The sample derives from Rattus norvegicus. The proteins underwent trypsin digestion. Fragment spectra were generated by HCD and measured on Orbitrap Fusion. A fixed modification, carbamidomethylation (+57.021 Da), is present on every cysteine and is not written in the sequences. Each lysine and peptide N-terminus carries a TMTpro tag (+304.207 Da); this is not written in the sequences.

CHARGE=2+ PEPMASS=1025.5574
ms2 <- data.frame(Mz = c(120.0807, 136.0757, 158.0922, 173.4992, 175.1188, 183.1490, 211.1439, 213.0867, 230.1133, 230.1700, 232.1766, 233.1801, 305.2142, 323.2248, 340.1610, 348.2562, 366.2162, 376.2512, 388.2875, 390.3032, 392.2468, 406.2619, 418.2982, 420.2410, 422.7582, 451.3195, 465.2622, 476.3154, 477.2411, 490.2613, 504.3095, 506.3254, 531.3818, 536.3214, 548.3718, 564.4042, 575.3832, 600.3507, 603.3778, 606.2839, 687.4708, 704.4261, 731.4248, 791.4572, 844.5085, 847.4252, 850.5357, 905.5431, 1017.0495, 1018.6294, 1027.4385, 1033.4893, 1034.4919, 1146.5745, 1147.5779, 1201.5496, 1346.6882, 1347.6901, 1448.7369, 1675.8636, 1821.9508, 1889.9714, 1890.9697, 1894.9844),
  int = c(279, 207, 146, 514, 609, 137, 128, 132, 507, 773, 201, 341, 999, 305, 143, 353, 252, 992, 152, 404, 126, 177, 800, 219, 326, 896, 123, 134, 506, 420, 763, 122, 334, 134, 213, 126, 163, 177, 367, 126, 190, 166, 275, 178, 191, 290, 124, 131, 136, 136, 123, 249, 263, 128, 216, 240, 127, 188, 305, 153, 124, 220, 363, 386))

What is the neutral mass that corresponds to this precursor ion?
2049.100 Da. Working: subtract the proton mass 1.00728 from the m/z, then multiply by 2.

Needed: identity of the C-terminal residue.
Arginine (R)

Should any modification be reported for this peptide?
No, none to report.

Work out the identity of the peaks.
175.1188 (y1 +R) | 477.2411 (y4 +SQS) | 606.2839 (y5 +E) | 847.4252 (y7 +LQ) | 1033.4893 (y9 +GE) | 1146.5745 (y10 +L) | 1346.6882 (y12 +SL) | 376.2512 (b1 +A) | 504.3095 (b2 +Q) | 603.3778 (b3 +V) | 704.4261 (b4 +T) | 791.4572 (b5 +S) | 158.0922 (y1-NH3) | 348.2562 (a1) | 476.3154 (a2) | 575.3832 (a3) | 1017.0495 (precursor-NH3^2) | 305.2142 (tag ion) | 1034.4919 (y9 M+1) | 1347.6901 (y12 M+1)

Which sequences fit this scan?
AQVTSLLGELQESQSR
How sure: 99%

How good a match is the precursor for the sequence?
That is an error of -1.2 ppm, since the calculated m/z is 1025.5586.

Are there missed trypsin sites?
None.

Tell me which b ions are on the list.
b1, b2, b3, b4 and b5.

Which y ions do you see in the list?
y1, y4, y5, y7, y9, y10 and y12.